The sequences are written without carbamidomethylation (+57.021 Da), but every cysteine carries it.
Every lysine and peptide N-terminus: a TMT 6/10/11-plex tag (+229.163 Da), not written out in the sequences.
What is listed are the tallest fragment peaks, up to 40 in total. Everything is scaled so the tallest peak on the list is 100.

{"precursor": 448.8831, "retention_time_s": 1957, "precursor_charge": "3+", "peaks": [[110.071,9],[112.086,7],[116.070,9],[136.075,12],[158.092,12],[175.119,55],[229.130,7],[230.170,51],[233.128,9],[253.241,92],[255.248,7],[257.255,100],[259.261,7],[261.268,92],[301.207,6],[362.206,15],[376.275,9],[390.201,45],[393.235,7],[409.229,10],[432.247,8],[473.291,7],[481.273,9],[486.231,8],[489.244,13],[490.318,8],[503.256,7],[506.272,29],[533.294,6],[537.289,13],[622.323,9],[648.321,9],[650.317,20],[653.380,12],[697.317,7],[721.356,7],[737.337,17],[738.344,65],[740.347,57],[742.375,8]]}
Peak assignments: 175.12: y1, 230.17: tag ion, 537.29: y5, 158.09: y1-NH3, 409.23: y3, 648.32: b4, 110.07: H immonium, 432.25: b2, 697.32: y6, 112.09: R-NH3 immonium, 301.21: b1, 533.29: b3
Top candidate: AMTDCGAPHR
Est. probability: 0.99
Elemental formula: C51[13C]4H90N17[15N]O17S2 | Calculated mass: 1343.6277 Da | Precursor error: -0.2 ppm | Intensity explained: 22% | Bond coverage: 7 of 9 | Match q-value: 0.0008 | From protein: Dynein heavy chain, axonemal (MGAL_10B002493, A0A8B6FN07) | Location: 1616-1625 | Taxon: Mytilus galloprovincialis | Observed mass: 1343.627 Da | Order not shown by the fragments: G6-A7, P8-H9

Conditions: The biological source of the sample is Mytilus galloprovincialis. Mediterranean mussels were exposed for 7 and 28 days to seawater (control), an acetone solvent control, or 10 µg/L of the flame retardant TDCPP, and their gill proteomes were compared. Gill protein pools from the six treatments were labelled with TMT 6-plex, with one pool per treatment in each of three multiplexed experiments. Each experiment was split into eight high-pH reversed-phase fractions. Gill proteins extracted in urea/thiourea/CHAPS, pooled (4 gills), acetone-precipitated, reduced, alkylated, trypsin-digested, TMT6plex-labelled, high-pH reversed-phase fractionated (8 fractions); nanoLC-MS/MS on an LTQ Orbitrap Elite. Sample details: run type: fraction series; material: gills; mixed conditions: control, solvent control (acetone) and TDCPP 10 µg/L at 7 and 28 days; extract: high pH reversed-phase peptide fraction; fraction: fraction 3. The proteins were cleaved with trypsin. Acquired on LTQ Orbitrap Elite.